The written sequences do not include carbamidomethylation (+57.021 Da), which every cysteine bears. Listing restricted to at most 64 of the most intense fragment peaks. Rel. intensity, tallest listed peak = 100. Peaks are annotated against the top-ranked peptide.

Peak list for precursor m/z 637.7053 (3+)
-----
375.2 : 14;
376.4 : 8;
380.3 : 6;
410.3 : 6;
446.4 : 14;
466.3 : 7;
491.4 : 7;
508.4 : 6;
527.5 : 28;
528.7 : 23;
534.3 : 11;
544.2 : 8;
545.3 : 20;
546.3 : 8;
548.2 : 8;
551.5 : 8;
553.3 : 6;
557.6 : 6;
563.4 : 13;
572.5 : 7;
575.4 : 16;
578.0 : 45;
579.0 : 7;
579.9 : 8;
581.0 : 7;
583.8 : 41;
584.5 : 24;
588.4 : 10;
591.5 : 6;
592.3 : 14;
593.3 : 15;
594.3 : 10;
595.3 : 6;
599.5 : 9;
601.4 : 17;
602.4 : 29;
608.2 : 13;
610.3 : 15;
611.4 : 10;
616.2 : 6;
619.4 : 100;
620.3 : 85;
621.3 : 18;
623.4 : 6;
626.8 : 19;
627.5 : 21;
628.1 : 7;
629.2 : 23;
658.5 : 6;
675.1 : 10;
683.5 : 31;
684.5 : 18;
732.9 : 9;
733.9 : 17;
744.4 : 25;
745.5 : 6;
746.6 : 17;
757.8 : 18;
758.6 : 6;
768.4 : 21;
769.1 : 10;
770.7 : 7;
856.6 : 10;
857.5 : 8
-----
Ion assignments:
375.2 y3
446.4 y4
545.3 y5
658.5 y6
856.6 y8
583.8 y11 2+
744.4 b7
626.8 b12 2+
683.5 b13 2+
732.9 b14 2+
768.4 b15 2+
546.3 y5 isotope
745.5 b7 isotope
Best match: CRASGLVPNVVVLVATVR isolated at M+1
Est. probability: 90%
Not ruled out: none
Modified residues: only the fixed ones
Chemical formula: C83H148N26O23S
Calculated monoisotopic mass: 1909.0931 Da
Explained intensity: 22%
Bonds covered: 6 of 17
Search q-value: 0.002
Source protein: Monofunctional C1-tetrahydrofolate synthase, mitochondrial (Mthfd1l, Q3V3R1)
Protein positions: 727-744
Taxon: Mus musculus
Observed mass: 1910.094 Da (M+1 peak)
Residues the ladder does not order: C1-V7, P8-V10, T16-R18

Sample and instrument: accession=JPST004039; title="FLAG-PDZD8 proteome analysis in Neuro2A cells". Sample species: Mus musculus. The sample: strain: Neuro2A; material: cells; extract: anti-FLAG immunoprecipitate. Enzyme: trypsin. Source instrument: LTQ Orbitrap. Fragment masses are of low resolution, good to about 0.5 m/z.